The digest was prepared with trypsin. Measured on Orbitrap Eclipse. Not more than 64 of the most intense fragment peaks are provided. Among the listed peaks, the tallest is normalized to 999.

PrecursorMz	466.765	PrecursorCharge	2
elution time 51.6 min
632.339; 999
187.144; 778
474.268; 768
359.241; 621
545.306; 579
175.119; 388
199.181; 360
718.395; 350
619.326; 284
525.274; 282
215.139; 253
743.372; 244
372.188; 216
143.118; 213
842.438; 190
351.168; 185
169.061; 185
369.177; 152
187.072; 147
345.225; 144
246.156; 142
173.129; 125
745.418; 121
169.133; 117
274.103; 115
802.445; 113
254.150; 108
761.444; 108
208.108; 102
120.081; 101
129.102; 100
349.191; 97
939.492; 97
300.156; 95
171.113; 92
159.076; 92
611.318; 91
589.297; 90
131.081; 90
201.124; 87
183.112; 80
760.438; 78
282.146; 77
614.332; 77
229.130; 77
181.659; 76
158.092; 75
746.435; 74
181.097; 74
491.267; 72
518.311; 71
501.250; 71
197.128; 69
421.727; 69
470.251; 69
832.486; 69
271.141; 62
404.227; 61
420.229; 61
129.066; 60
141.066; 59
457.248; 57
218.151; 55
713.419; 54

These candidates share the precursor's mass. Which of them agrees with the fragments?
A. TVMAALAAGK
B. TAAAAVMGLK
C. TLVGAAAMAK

C
Matched b and y ion counts: 1 for A, 1 for B and 7 for C.

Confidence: 0.99
Peak annotations:
a2+: 187.14
y8+: 718.40
y7+: 619.33
b2+: 215.14
y1-H2O+: 129.10
y3+: 349.19
y2-NH3+: 201.12
y5+: 491.27
b2-H2O+: 197.13
y4+: 420.23
y2+: 218.15
Probably mixed in: EGLSADLAR, 2+, precursor 466.25. Ions: y1+ 175.12, b2+ 187.07, y2+ 246.16, b3+ 300.16, y3+ 359.24, y4+ 474.27, y5+ 545.31, y6+ 632.34, y7+ 745.42, y8+ 802.45